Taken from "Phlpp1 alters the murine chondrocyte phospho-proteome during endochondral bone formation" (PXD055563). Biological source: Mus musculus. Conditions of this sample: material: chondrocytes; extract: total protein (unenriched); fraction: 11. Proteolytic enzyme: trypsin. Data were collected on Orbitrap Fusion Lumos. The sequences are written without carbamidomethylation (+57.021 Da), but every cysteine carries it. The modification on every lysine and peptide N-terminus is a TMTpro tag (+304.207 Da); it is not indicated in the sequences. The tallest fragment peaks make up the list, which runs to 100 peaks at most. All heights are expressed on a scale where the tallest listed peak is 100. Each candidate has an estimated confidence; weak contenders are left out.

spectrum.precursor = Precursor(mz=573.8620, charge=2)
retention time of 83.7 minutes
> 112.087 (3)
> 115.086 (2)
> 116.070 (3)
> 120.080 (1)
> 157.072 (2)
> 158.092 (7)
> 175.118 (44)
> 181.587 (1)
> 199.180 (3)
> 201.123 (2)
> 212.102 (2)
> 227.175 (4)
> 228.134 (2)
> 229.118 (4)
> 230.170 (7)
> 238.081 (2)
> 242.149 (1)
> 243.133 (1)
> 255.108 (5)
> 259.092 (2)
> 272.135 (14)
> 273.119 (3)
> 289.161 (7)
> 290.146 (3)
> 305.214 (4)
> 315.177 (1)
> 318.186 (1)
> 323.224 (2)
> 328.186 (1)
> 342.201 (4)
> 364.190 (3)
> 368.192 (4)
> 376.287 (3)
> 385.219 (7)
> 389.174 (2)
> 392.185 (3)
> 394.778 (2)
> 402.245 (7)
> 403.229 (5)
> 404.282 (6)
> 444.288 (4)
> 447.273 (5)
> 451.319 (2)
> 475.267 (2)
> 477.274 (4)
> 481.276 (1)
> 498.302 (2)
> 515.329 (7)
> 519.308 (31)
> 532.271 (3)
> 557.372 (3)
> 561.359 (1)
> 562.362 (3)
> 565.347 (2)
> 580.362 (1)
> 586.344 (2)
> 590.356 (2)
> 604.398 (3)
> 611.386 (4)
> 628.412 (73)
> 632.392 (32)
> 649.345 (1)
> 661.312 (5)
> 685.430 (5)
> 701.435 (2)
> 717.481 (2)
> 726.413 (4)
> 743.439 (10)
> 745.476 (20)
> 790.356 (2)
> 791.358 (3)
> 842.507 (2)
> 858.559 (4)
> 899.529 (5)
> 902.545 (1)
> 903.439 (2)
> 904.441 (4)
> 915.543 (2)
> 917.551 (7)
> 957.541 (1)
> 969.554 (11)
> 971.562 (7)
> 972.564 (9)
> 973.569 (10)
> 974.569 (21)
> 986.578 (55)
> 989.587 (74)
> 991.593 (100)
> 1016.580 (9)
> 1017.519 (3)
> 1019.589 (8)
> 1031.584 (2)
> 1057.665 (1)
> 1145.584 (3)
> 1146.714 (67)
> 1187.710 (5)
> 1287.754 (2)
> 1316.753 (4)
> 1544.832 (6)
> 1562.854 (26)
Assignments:
imm(R-NH3) 112.09
y_1-NH3 158.09
y_1 175.12
y_2-NH3 272.14
y_2 289.16
cleaved tag 305.21
internal-DII 342.20
a_1 376.29
y_3-NH3 385.22
y_3 402.25
b_1 404.28
y_4-NH3 498.30
y_4 515.33
b_2 519.31
precursor-NH3(2+) 565.35
a_3 604.40
y_5-NH3 611.39
y_5 628.41
b_3 632.39
a_4 717.48
y_6-NH3 726.41
y_6 743.44
b_4 745.48
b_5 858.56
precursor 1146.71
Peptide matches:
1. VDIILNR, probability 99%
Mods: only the fixed ones; Chemical formula: C45[13C]7H92N12[15N]2O14; Calculated monoisotopic mass: 1145.7093 Da; Mass error: +0.1 ppm; Explained intensity: 42%; Cleavages seen: 6 of 6; Protein match: Collagen alpha-3(VI) chain (Col6a3, E9PWQ3); Organism: Mus musculus; Neutral mass: 1145.709 Da; Order not fixed by the main ion series: none
Further peaks fit a co-eluting peptide: RIQLLEEELDR, charge 3, m/z 573.33; its peaks: y_2 290.15, y_3 403.23, y_4 532.27, y_5 661.31, y_6 790.36, y_7 903.44, b_6 1057.67